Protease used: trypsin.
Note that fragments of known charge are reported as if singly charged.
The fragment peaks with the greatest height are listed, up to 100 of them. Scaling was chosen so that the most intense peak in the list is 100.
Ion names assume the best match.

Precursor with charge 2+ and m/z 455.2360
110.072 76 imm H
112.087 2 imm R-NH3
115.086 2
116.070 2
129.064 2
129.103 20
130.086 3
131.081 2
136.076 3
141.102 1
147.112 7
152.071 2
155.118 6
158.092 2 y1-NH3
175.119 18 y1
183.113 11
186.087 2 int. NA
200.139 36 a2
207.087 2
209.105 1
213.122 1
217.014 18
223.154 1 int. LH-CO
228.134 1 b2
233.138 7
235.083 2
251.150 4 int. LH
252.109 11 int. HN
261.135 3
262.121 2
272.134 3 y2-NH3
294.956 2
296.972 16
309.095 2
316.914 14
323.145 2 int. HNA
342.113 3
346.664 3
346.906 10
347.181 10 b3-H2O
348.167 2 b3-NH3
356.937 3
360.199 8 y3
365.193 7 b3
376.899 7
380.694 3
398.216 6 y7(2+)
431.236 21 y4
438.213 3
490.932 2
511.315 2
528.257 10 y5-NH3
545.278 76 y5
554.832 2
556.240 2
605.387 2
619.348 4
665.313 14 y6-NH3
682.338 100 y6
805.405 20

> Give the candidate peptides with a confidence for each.
NLHNAANR
Assignment confidence: 99%

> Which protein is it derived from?
Lamin-C (LOC118270530, A0A2H1V9Y5, Spodoptera frugiperda), residues 298 to 305; it is shared, with other genes numbering 1.

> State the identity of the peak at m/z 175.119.
m/z 175.119 corresponds to y1, i.e. the last residue (R), charge 1+.

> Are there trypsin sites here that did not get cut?
No, none.

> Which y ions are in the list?
y1, y3, y4, y5, y6 and y7.